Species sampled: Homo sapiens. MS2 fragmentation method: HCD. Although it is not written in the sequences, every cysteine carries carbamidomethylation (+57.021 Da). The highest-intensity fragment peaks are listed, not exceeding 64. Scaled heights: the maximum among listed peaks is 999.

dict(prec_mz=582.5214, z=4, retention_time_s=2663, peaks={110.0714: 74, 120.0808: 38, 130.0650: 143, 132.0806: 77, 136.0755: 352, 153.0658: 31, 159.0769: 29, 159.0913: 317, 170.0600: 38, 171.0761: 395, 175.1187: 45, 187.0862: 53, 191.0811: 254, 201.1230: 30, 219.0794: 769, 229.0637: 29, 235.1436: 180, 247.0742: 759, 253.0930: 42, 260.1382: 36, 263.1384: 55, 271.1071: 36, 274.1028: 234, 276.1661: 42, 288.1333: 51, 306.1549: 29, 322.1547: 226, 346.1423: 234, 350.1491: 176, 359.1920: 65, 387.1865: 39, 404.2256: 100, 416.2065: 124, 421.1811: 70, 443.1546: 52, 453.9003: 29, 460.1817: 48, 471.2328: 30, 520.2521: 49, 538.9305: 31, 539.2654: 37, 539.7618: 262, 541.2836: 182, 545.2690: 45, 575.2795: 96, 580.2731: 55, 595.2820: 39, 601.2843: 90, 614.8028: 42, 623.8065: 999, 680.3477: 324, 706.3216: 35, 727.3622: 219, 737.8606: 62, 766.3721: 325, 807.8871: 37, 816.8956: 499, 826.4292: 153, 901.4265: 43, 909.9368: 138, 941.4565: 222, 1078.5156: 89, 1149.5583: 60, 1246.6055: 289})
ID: DMVYWTGDIPAHDVWHQTR 99%
Modified residues: none | Chemical formula: C105H147N29O30S | Calculated mass: 2326.0589 Da | Share of listed intensity explained: 84% | Bonds covered: 17 of 18 | Protein: Sphingomyelin phosphodiesterase (SMPD1, P17405) | Location: 273-291 | Observed mass: 2326.056 Da | Order not fixed by the main ion series: D1-M2
Marked peaks:
* 110.0714 = imm. H
* 136.0755 = imm. Y
* 159.0769 = int(TG)
* 159.0913 = imm. W
* 175.1187 = y1
* 219.0794 = a2
* 229.0637 = b2-H2O
* 235.1436 = int(VY-CO)
* 247.0742 = b2
* 253.0930 = int(HD)
* 260.1382 = int(WT-CO)
* 263.1384 = int(VY)
* 274.1028 = int(TGD)
* 276.1661 = y2
* 288.1333 = int(WT)
* 306.1549 = int(PAH)
* 322.1547 = int(YW-CO)
* 346.1423 = b3
* 350.1491 = int(YW)
* 387.1865 = int(TGDI)
* 404.2256 = y3
* 416.2065 = y10^3+
* 421.1811 = int(PAHD)
* 453.9003 = y11^3+
* 460.1817 = int(WTGD)
* 471.2328 = y7^2+
* 520.2521 = int(PAHDV)
* 539.7618 = y8^2+
* 541.2836 = y4
* 575.2795 = y9^2+
* 614.8028 = y10-H2O^2+
* 623.8065 = y10^2+
* 680.3477 = y11^2+
* 727.3622 = y5
* 737.8606 = y12^2+
* 766.3721 = y13^2+
* 807.8871 = y14-H2O^2+
* 816.8956 = y14^2+
* 826.4292 = y6
* 901.4265 = y15-NH3^2+
* 909.9368 = y15^2+
* 941.4565 = y7
* 1078.5156 = y8
* 1149.5583 = y9
* 1246.6055 = y10